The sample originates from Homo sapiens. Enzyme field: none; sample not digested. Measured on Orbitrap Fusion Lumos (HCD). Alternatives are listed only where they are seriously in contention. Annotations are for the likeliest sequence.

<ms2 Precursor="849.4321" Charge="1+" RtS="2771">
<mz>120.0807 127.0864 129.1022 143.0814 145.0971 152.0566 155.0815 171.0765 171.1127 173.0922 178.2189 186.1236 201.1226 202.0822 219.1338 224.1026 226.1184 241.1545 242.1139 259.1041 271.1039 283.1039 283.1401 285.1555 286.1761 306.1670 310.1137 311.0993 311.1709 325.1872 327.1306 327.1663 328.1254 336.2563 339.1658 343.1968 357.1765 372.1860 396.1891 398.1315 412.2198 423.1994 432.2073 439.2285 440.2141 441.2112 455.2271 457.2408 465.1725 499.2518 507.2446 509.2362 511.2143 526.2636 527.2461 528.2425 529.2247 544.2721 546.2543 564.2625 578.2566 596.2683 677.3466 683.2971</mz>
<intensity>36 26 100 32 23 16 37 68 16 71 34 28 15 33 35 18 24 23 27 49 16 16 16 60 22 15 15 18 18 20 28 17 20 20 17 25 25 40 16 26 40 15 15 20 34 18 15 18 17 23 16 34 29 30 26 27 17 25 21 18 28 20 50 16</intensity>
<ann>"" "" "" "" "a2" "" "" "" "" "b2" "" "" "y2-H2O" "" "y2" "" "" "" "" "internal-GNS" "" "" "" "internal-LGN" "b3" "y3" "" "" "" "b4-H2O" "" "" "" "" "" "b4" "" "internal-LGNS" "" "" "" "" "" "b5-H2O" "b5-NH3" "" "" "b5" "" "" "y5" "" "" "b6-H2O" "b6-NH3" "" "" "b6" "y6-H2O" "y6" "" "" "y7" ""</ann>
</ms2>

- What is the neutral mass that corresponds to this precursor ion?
  M = (m/z − 1.00728) × 1 = 848.425 Da.

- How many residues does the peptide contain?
  Residues: 9.

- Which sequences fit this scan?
  1. TALGNSSSL, 99%

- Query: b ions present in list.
  b2, b3, b4, b5 and b6.

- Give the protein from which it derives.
  Sialic acid-binding Ig-like lectin 7 (SIGLEC7, Q9Y286), residues 256 to 264.